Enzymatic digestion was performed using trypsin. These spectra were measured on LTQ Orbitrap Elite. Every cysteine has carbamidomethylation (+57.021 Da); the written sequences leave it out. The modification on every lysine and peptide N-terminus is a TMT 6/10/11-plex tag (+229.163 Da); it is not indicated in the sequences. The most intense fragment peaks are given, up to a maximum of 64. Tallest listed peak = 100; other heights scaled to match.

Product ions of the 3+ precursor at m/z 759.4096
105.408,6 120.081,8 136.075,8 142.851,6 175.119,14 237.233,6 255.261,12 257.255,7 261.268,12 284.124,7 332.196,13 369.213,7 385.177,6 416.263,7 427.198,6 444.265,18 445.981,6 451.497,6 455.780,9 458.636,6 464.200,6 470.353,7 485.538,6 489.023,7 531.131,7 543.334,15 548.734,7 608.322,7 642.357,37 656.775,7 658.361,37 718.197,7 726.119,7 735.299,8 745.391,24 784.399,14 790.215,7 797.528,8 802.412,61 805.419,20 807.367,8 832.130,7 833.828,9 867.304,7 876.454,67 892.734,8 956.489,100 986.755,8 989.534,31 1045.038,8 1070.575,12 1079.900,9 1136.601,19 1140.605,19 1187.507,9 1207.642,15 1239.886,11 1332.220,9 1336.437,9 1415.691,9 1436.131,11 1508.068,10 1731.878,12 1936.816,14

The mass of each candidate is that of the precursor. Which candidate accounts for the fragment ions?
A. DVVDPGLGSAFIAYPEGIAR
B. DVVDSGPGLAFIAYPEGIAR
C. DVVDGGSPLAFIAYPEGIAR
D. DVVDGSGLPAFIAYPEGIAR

(B)
Ion matches (b and y): 12 for A, 15 for B, 13 for C and 13 for D.

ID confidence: 99%
Fragment annotation:
b8	956.489
y8	876.454
b6	802.412
y6	642.357
b4	658.361
y9	989.534
b5	745.391
y7	805.419
b10	1140.605
y10	1136.601
b2	444.265
b3	543.334
y11	1207.642
b6-H2O	784.399
y1	175.119
internal LAF	332.196
Imm-F	120.081
Imm-Y	136.075
y4	416.263
internal PEG	284.124